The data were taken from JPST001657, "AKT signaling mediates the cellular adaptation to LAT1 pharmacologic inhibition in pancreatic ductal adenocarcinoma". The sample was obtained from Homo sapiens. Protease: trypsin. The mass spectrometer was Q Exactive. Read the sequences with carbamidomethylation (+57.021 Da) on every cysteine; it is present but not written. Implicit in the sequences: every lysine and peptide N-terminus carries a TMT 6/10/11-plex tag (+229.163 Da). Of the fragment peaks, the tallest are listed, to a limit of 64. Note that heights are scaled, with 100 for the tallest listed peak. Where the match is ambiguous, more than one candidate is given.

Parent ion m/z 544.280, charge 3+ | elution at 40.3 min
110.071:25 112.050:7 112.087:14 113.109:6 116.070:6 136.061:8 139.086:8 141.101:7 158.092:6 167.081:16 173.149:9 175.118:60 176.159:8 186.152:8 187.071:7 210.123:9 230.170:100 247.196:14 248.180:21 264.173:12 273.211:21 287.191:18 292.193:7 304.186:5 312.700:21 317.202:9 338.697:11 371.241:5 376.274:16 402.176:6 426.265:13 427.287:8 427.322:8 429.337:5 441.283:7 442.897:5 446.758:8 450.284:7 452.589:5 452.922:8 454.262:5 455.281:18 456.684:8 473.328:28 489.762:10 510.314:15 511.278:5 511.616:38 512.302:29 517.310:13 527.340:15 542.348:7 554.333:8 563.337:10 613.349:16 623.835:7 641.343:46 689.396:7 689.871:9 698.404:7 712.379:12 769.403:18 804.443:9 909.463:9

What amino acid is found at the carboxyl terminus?
The residue is arginine (R).

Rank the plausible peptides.
GPAGEAGAS(+79.97)PPVRR (99%)

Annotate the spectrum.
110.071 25 ?
112.050 7 ?
112.087 14 imm. R-NH3
113.109 6 ?
116.070 6 ?
136.061 8 ?
139.086 8 ?
141.101 7 ?
158.092 6 y1-NH3
167.081 16 ?
173.149 9 ?
175.118 60 y1
176.159 8 ?
186.152 8 ?
187.071 7 ?
210.123 9 ?
230.170 100 tag ion
247.196 14 ?
248.180 21 ?
264.173 12 y4^2
273.211 21 ?
287.191 18 b1
292.193 7 ?
304.186 5 y5-NH3^2
312.700 21 y5^2
317.202 9 ?
338.697 11 ?
371.241 5 ?
376.274 16 ?
402.176 6 ?
426.265 13 ?
427.287 8 a3
427.322 8 ?
429.337 5 ?
441.283 7 ?
442.897 5 ?
446.758 8 y9-H3PO4^2
450.284 7 PPVR internal
452.589 5 ?
452.922 8 ?
454.262 5 ?
455.281 18 b3
456.684 8 ?
473.328 28 ?
489.762 10 ?
510.314 15 y4-NH3
511.278 5 y10-H3PO4^2
511.616 38 parent-H3PO4^3
512.302 29 b4
517.310 13 ?
527.340 15 y4
542.348 7 ?
554.333 8 ?
563.337 10 ?
613.349 16 a5
623.835 7 y13-H3PO4^2
641.343 46 b5
689.396 7 ?
689.871 9 ?
698.404 7 ?
712.379 12 b6
769.403 18 b7
804.443 9 ?
909.463 9 b9-H3PO4